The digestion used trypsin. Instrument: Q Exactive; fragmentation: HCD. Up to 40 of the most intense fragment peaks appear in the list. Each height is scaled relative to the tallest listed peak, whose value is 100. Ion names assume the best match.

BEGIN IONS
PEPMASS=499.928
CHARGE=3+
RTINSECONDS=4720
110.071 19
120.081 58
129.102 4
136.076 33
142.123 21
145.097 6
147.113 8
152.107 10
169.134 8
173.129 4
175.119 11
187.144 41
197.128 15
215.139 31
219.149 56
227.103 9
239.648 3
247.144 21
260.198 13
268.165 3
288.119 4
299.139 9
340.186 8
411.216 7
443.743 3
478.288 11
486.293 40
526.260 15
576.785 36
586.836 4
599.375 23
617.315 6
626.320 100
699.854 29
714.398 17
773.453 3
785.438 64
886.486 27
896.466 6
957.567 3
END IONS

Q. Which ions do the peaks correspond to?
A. 175.12 (y1 +R); 478.29 (y3 +RF); 239.65 (y3 2+); 411.22 (y6 2+ +VED); 526.26 (y8 2+ +TE); 576.79 (y9 2+ +T); 626.32 (y10 2+ +V); 699.85 (y11 2+ +F); 247.14 (b2 +VF); 617.32 (y10-H2O 2+); 219.15 (a2); 120.08 (immonium F)

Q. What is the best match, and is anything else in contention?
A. VFVTTEVEDRFR - near certain

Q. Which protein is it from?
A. Calponin-homology (CH) domain-containing protein (NEMVEDRAFT_v1g239614, A7RNL3), residues 3072 to 3083.

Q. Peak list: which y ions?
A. y1, y3, y6, y8, y9, y10 and y11.